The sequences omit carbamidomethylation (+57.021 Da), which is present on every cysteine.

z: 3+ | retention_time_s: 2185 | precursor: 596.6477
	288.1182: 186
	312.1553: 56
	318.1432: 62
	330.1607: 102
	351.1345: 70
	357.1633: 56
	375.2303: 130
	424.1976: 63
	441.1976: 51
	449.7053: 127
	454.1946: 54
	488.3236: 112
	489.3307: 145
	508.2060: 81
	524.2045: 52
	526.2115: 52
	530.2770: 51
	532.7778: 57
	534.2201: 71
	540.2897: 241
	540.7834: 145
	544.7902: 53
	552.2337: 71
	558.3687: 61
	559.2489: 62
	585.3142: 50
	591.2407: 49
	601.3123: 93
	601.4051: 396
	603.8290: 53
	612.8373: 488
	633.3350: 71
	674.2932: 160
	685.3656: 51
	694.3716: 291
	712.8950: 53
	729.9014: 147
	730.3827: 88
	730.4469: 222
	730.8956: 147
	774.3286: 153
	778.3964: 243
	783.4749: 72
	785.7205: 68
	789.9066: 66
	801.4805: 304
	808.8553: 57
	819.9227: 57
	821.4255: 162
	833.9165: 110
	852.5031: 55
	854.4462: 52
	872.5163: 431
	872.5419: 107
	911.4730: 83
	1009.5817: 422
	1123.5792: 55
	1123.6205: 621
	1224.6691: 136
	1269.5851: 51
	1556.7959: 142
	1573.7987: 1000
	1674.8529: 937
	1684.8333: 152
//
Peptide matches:
1. LTDAYTGGHAAELLSLR: very strong
Mods: none
Monoisotopic mass: 1786.9214 Da
Precursor mass error: -0.1 ppm
Intensity explained: 66%
Bonds covered: 13 of 16
Organism: Caulobacter vibrioides
Precursor neutral mass: 1786.921 Da
Residues whose order the peaks leave open: S15-R17
Assigned peaks: y3 = 375.23, y4 = 488.32, y5 = 601.41, y6 = 730.45, y7 = 801.48, y8 = 872.52, y9 = 1009.58, y11 = 1123.62, y12 = 1224.67, y12++ = 612.84, y13++ = 694.37, y14++ = 729.90, y15 = 1573.80, y16 = 1674.85, b3 = 330.16, y7-H2O = 783.47, y12-H2O++ = 603.83, y13-H2O++ = 685.37, y15-NH3 = 1556.80, y15-H2O++ = 778.40, b3-H2O = 312.16, b9-H2O++ = 449.71, int TDA = 288.12

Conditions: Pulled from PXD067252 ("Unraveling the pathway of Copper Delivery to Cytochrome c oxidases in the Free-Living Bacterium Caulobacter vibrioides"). The sample material stems from Caulobacter vibrioides NA1000. The sample: strain: NA1000; material: whole cells. Proteins were proteolysed with trypsin. Spectra from timsTOF Pro.